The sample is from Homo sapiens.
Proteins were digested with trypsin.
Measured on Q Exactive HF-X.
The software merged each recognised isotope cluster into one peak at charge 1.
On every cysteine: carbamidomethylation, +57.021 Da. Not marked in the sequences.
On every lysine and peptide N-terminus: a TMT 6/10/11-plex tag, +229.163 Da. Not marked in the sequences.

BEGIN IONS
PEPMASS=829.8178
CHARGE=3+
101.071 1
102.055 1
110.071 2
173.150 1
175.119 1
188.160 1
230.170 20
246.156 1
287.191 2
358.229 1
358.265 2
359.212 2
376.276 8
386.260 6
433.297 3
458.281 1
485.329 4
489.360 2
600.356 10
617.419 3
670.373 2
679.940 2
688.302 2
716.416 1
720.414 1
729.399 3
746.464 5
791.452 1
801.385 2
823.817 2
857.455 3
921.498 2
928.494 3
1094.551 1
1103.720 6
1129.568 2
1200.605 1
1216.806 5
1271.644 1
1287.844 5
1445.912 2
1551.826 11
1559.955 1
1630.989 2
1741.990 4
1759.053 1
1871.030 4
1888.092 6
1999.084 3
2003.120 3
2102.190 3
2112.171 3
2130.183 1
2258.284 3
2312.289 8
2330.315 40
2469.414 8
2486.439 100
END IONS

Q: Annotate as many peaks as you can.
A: Q immonium 101.071, E immonium 102.055, whole tag 230.170, b1+ 287.191, a2+ 358.265, y1+ 376.276, b2+ 386.260, b3+ 485.329, y2+ 489.360, b4+ 600.356, y3+ 617.419, y8++ 679.940, b5+ 729.399, y4+ 746.464, prec-H2O+++ 823.817, b6+ 857.455, b7+ 928.494, y5+ 1103.720, b9+ 1129.568, b10+ 1200.605, y6+ 1216.806, b11+ 1271.644, y7+ 1287.844, y9+ 1445.912, y10+ 1559.955, y11+ 1630.989, b13+ 1741.990, y12+ 1759.053, b14+ 1871.030, y13+ 1888.092, b15+ 1999.084, y14+ 2003.120, y15+ 2102.190, b16+ 2112.171

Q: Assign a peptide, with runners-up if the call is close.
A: GVVDEQANSAALKEQLK, probability 0.99